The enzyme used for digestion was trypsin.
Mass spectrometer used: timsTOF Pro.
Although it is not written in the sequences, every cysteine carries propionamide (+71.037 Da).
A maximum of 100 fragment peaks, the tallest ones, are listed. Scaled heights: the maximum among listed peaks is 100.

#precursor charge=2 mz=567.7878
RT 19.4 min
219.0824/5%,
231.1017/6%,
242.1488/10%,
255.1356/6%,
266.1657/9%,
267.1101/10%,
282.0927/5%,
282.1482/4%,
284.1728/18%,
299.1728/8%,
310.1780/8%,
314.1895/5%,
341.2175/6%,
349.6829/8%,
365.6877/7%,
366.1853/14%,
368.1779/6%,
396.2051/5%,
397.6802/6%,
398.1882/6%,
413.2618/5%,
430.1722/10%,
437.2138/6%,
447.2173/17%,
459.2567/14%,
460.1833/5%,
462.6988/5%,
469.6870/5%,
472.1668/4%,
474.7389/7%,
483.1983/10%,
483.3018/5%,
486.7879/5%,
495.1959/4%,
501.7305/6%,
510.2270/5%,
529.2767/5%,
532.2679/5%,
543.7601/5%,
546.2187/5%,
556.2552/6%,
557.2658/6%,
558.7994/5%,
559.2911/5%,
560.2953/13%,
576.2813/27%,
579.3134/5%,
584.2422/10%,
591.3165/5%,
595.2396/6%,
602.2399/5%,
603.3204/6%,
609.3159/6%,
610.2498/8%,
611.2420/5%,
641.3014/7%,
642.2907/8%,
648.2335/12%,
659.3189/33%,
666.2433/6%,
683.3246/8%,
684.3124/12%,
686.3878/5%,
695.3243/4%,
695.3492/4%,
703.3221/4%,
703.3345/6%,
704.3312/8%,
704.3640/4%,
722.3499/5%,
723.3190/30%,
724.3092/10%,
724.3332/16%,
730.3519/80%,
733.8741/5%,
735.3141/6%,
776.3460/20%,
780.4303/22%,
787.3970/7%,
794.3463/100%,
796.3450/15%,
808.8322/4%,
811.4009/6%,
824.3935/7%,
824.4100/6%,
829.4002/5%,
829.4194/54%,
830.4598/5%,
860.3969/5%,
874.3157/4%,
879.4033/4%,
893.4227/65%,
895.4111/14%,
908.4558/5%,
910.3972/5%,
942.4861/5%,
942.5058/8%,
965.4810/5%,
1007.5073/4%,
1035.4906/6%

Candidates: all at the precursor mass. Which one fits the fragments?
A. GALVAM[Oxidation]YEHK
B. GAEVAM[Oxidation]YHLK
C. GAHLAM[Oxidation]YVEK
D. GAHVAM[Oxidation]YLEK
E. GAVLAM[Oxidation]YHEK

Selected: A, GALVAM[Oxidation]YEHK. b and y ions with a match: 11 for A, 0 for B, 0 for C, 0 for D and 7 for E.

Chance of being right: 0.99
Annotation: b3 = 242.15 | y2 = 284.17 | b4 = 341.22 | y6²⁺ = 397.68 | internal YEH = 430.17 | y7²⁺ = 447.22 | b6 = 559.29 | y4 = 576.28 | y5-CH4SO = 659.32 | b7-H2O = 704.33 | b7 = 722.35 | y5 = 723.32 | y6-CH4SO = 730.35 | y6-H2O = 776.35 | b8-CH4SO = 787.40 | y6 = 794.35 | y7-CH4SO = 829.42 | y7 = 893.42 | y8-CH4SO = 942.51